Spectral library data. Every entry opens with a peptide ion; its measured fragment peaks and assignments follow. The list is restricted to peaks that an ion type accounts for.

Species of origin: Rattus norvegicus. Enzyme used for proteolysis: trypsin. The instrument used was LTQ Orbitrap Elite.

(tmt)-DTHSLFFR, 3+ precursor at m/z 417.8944
110.071:1.00 (immonium H);120.081:0.40 (immonium F);158.093:0.13 (y1-NH3);173.128:0.11 (internal SL-CO);175.119:0.38 (y1);201.123:0.06 (internal SL);211.119:0.03 (internal TH-CO);230.170:0.20 (intact tag);233.164:0.03 (internal LF-CO);239.114:0.06 (internal TH)
261.159:0.03 (internal LF);267.149:0.12 (internal FF-CO);292.155:0.19 (b3++);295.145:0.03 (internal FF);305.161:0.20 (y2-NH3);322.188:0.11 (y2);326.666:0.15 (b4-H2O++);335.671:0.09 (b4++);345.197:0.45 (b1);348.191:0.03 (internal SLF)
383.208:0.04 (b5-H2O++);394.714:0.03 (y6-H2O++);411.890:0.05 (parent-H2O+++);428.235:0.10 (b2-H2O);446.245:0.47 (b2);452.230:0.07 (y3-NH3);469.256:0.31 (y3);555.309:0.03 (a3);582.340:0.22 (y4);583.305:0.05 (b3)
651.358:0.04 (y5-H2O);669.372:0.42 (y5)
How sure: near certain

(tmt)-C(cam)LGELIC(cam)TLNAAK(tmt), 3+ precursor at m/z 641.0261
102.055:0.12 (immonium E);133.043:0.31 (immonium C(cam));230.170:0.36 (intact tag);376.275:0.46 (y1);390.201:0.15 (b1);447.313:0.64 (y2);503.286:0.12 (b2);518.350:0.35 (y3);560.311:0.14 (b3);632.392:0.67 (y4)
689.348:1.00 (b4);802.434:0.91 (b5);846.535:0.18 (y6);915.518:0.37 (b6)
How sure: near certain